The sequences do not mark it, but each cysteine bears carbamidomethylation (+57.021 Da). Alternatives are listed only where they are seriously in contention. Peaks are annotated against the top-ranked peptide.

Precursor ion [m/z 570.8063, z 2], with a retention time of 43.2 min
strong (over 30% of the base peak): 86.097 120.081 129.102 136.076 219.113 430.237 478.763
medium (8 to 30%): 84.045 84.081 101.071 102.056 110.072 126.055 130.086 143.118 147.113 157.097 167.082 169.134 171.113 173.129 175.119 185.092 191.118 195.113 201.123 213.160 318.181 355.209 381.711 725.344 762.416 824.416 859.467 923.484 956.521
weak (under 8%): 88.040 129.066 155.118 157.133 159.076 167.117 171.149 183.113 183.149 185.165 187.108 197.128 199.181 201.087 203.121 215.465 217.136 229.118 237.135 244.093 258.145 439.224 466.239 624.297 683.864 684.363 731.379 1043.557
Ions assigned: 175.119 is y1; 762.416 is y6; 381.711 is y6++; 859.467 is y7; 430.237 is y7++; 956.521 is y8; 478.763 is y8++; 1043.557 is y9; 185.092 is b2; 167.082 is b2-H2O; 157.097 is a2; 84.045 is immonium E-H2O; 102.056 is immonium E; 136.076 is immonium Y
Best match: PSPPPVEYVR
Est. probability: 99%
Precursor mass error: +0.5 ppm; Matched intensity: 40%; Source protein: Myo-inositol dehydrogenase myo-inositol dehydrogenase (Esi_0297_0006, D7FVN4); Protein positions: 237-246; Taxon: Ectocarpus siliculosus; Neutral mass: 1139.598 Da; Termini: one end was not made by the enzyme

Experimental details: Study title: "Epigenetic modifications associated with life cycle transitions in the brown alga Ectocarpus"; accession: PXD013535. The sample comes from Ectocarpus siliculosus. Experimental condition: strain: Ec32; material: histones from isolated nuclei; extract: acid-extracted histones, SDS-PAGE gel band, protease digest. Protease: trypsin. Instrument used: Q Exactive HF-X. Fragmentation used: HCD.